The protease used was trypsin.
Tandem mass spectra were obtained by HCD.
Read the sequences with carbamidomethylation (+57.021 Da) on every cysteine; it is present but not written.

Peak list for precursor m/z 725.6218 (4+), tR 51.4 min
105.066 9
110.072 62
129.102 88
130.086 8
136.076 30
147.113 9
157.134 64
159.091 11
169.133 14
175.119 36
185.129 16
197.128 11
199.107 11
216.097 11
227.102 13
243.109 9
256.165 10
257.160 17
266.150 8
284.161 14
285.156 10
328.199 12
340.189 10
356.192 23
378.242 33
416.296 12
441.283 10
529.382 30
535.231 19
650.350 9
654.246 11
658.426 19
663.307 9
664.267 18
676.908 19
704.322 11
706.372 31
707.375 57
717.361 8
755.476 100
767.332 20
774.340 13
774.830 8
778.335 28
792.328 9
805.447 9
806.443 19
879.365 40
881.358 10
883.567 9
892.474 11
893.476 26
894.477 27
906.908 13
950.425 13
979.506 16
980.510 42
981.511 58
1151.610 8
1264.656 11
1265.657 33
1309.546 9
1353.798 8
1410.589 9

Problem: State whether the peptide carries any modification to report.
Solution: None.

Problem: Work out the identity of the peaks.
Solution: 175.119 (y1) | 416.296 (y3) | 529.382 (y4) | 658.426 (y5) | 755.476 (y6) | 378.242 (y6^2+) | 883.567 (y7) | 676.908 (y11^2+) | 663.307 (b5) | 778.335 (b6) | 950.425 (b8) | 1309.546 (b11) | 1410.589 (b12) | 774.340 (b13^2+) | 906.908 (b16-H2O^2+) | 266.150 (internal PVS-H2O) | 284.161 (internal PVS) | 110.072 (immonium H) | 136.076 (immonium Y) | 159.091 (immonium W)

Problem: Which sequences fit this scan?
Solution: VYREDDTATEETHPVSWKPEIIKR
Estimated confidence: very strong, 99%

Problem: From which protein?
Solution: Pleiotropic regulator 1 (PLRG1, O43660), residues 488 to 511.

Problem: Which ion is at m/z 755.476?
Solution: At m/z 755.476 the ion is y6, which denotes the last 6 residues (PEIIKR), charge 1+.

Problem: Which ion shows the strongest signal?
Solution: The m/z 755.476 peak is y6, meaning the last 6 residues (PEIIKR), charge 1+.